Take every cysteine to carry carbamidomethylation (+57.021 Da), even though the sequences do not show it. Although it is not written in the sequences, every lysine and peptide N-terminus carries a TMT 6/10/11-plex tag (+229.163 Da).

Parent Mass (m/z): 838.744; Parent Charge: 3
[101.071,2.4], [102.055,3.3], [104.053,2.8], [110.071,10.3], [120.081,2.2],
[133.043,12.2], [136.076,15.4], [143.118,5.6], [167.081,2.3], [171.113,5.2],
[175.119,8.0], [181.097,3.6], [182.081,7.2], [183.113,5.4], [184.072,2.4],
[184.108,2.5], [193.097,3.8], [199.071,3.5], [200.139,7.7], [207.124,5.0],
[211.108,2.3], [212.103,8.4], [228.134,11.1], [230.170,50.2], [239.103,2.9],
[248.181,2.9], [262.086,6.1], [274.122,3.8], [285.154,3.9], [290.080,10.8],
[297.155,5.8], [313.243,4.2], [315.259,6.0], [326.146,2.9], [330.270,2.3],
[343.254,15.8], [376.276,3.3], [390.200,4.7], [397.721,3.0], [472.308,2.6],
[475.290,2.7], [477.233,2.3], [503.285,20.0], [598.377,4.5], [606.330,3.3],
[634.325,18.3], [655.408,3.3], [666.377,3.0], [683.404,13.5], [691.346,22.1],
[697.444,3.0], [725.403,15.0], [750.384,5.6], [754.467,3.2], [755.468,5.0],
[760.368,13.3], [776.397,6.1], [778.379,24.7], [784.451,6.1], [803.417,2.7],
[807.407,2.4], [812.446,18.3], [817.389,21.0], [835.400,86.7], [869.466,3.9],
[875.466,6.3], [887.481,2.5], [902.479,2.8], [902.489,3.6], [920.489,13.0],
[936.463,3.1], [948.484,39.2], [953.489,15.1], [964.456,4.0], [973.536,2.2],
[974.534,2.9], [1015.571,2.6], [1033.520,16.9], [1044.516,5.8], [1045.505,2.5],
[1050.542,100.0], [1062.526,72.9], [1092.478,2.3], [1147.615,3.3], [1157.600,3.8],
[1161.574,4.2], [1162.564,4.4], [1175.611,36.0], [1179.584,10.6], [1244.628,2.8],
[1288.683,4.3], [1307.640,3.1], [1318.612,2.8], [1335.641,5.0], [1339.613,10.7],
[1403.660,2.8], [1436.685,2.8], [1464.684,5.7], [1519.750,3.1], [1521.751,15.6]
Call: LCMGSGLNLCEPNNKEGY, probability 0.99
Calculated mass: 2513.2118 Da
Backbone bonds with an ion: 15 of 17
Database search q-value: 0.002
From protein: Serotransferrin (TF, P02787)
Protein positions: 516-533
Neutral mass: 2513.210 Da
Peptide ends: one end was not made by the enzyme
Peak identities: 1050.542 -> y7 | 835.400 -> b6 | 1062.526 -> b8 | 230.170 -> cleaved tag | 948.484 -> b7 | 1175.611 -> b9 | 778.379 -> b5 | 691.346 -> b4 | 817.389 -> b6-H2O | 503.285 -> b2 | 812.446 -> PNNKE internal | 634.325 -> b3 | 1033.520 -> y7-NH3 | 343.254 -> b1 | 136.076 -> Imm-Y | 953.489 -> y6 | 725.403 -> y4 | 683.404 -> PNNK internal | 760.368 -> b5-H2O | 920.489 -> a7 | 133.043 -> Imm-C(cam) | 228.134 -> LN internal | 290.080 -> CE internal | 1339.613 -> y9 | 1179.584 -> y8 | 212.103 -> PN internal | 200.139 -> LN-CO internal | 182.081 -> y1 | 262.086 -> CE-CO internal | 315.259 -> a1 | 1044.516 -> b8-H2O | 1464.684 -> b11 | 143.118 -> GL-CO internal | 750.384 -> a5 | 171.113 -> GL internal | 1335.641 -> b10 | 1162.564 -> y8-NH3 | 1161.574 -> y8-H2O | 285.154 -> GLN internal | 869.466 -> PNNKEG internal | 1157.600 -> b9-H2O | 274.122 -> LC internal | 606.330 -> a3 | 102.055 -> Imm-E | 1147.615 -> a9 | 1307.640 -> a10 | 936.463 -> y6-NH3 | 239.103 -> y2 | 326.146 -> PNN internal | 1318.612 -> b10-NH3 | 104.053 -> Imm-M | 1436.685 -> a11 | 475.290 -> a2 | 472.308 -> NK internal | 184.108 -> PN-CO internal | 1045.505 -> b8-NH3 | 807.407 -> a6

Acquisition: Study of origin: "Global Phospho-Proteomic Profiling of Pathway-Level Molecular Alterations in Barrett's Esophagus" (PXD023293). The material is from Homo sapiens. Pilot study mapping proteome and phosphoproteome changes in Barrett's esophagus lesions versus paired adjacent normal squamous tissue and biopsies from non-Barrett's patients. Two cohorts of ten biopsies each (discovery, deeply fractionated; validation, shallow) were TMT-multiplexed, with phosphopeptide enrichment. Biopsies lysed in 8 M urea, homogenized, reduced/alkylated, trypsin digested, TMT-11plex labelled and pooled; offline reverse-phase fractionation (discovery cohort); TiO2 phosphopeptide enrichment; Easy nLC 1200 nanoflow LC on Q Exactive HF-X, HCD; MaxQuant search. Recorded for this sample: material: esophageal biopsy; multiplexed: Barrett's esophagus, paired adjacent normal and non-Barrett's control biopsies. Digestion: trypsin. The experiment used Q Exactive HF-X as its mass spectrometer. Fragment m/z values are singly charged equivalents where a charge could be assigned, and as recorded otherwise.